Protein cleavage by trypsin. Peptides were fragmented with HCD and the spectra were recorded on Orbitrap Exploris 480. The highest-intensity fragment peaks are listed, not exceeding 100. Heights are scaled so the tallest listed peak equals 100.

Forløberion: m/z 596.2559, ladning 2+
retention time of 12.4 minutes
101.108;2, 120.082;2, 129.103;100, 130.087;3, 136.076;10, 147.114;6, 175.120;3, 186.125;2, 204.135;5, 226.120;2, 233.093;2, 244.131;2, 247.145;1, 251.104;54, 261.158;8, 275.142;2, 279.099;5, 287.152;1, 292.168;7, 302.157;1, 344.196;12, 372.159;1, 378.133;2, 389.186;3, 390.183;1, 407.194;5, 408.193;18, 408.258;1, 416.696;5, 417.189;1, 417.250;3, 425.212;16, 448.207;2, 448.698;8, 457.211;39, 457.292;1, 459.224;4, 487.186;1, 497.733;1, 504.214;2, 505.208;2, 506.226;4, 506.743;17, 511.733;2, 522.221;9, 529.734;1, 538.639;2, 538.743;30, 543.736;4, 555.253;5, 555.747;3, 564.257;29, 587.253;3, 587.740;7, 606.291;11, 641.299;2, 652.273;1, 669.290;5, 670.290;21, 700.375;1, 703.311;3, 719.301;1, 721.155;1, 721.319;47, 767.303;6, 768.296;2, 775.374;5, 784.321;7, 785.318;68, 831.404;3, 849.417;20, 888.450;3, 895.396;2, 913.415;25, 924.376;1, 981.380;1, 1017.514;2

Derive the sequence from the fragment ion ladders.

Charge 2+ and m/z 596.2559 put the neutral mass of the precursor at 1190.497 Da.

Take water plus a proton (19.018) as the start and read the y series from the C-terminus:
y1 147.114: +128.096 = K
y2 204.135: +57.021 = G
y3 261.158: +57.023 = G
y4 408.193: +147.035 = M(+15.99)
y6 670.290: +262.097 = a gap (could be D + F, or M + M, in either order)
y7 785.318: +115.028 = D
y8 913.415: +128.097 = K
MH+ - last y ion: 278.09 = a gap (could be D + Y, or F + M, or M + M(+15.99), in either order)

Starting from a proton (1.007), the b series reads from the N-terminus:
b2 279.099: +278.092 = a gap (could be D + Y, or F + M, or M + M(+15.99), in either order)
b3 407.194: +128.095 = K
b4 522.221: +115.027 = D
b5 669.290: +147.069 = F
b6 784.321: +115.031 = D

That gives [278.092 Da]KDFDM[+15.9949]GGK; these steps do not settle the rest.

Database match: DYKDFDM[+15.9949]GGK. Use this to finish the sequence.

278.092: DY, 278.090 by calculation
The whole peptide comes to 1190.491 Da, against 1190.497 measured.

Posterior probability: 99%
Assigned peaks:
  147.114 y1
  204.135 y2
  261.158 y3
  408.193 y4
  670.290 y6
  785.318 y7
  913.415 y8
  457.211 y8++
  538.743 y9++
  279.099 b2
  407.194 b3
  522.221 b4
  669.290 b5
  784.321 b6
  129.103 y1-H2O
  130.087 y1-NH3
  186.125 y2-H2O
  244.131 y3-NH3
  344.196 y4-CH4SO
  390.183 y4-H2O
  459.224 y5-CH4SO
  505.208 y5-H2O
  606.291 y6-CH4SO
  721.319 y7-CH4SO
  768.296 y7-NH3
  849.417 y8-CH4SO
  895.396 y8-H2O
  425.212 y8-CH4SO++
  448.207 y8-H2O++
  448.698 y8-NH3++
  506.743 y9-CH4SO++
  529.734 y9-H2O++
  389.186 b3-H2O
  504.214 b4-H2O
  924.376 b8-CH4SO
  251.104 a2
  641.299 a5
  564.257 p-CH4SO++
  587.253 p-H2O++
  587.740 p-NH3++
  292.168 internal YK
  378.133 internal DFD
  506.226 internal KDFD
  101.108 imm. K
  120.082 imm. F
  136.076 imm. Y